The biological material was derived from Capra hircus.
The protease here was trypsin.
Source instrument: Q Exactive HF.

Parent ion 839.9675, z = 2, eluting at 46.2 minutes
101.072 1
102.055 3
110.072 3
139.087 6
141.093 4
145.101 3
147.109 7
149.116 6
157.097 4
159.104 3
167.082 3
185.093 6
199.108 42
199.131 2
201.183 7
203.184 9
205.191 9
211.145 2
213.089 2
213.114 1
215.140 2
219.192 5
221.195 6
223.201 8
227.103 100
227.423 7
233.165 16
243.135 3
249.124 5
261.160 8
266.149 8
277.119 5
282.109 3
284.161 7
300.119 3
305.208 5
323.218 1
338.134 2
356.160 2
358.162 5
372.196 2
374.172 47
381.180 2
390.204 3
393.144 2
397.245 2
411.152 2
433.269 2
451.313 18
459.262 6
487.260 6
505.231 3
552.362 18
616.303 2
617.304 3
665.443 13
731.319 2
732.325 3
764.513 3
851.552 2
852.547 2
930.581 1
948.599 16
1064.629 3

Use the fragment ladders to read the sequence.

Charge 2+ and m/z 839.9675 put the neutral mass of the precursor at 1677.920 Da.

y-ion series, C-terminus onward, starting at 19.018 (water plus a proton):
y1 451.313: +432.295 = K(+304.21)
y2 552.362: +101.049 = T
y3 665.443: +113.081 = L/I
y4 764.513: +99.070 = V
y5 851.552: +87.039 = S
y6 948.599: +97.047 = P
MH+ - last y ion: 730.33 = a gap, not read here

Starting from a proton (1.007), the b series reads from the N-terminus:
b2 227.103: +226.096 = a mass that would fit E + P
b3 374.172: +147.069 = F
b4 487.260: +113.088 = L/I
b5 616.303: +129.043 = E
b6 731.319: +115.016 = D

The steps fix (226.096 Da)FLEDPSVLTK[iTRAQ8plex], where a mass stands for residues that they leave open. Mass does not tell L from I, so L stands for either.

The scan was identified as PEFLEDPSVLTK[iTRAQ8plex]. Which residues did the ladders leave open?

The gap of 226.096 is PE, calculated 226.095.
Whole peptide: calculated 1677.913 Da, measured 1677.920.

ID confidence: 99%
Marked peaks: 451.313 = y1; 552.362 = y2; 665.443 = y3; 764.513 = y4; 851.552 = y5; 948.599 = y6; 227.103 = b2; 374.172 = b3; 487.260 = b4; 616.303 = b5; 731.319 = b6; 930.581 = y6-H2O; 356.160 = b3-H2O; 199.108 = a2; 459.262 = a4; 157.097 = int(PS-CO); 167.082 = int(PS-H2O); 185.093 = int(PS); 215.140 = int(LT); 233.165 = int(FL-CO); 243.135 = int(LE); 249.124 = int(EF-CO); 261.160 = int(FL); 266.149 = int(PSV-H2O); 277.119 = int(EF); 282.109 = int(DPS-H2O); 284.161 = int(PSV); 300.119 = int(DPS); 358.162 = int(LED); 397.245 = int(PSVL); 102.055 = imm. E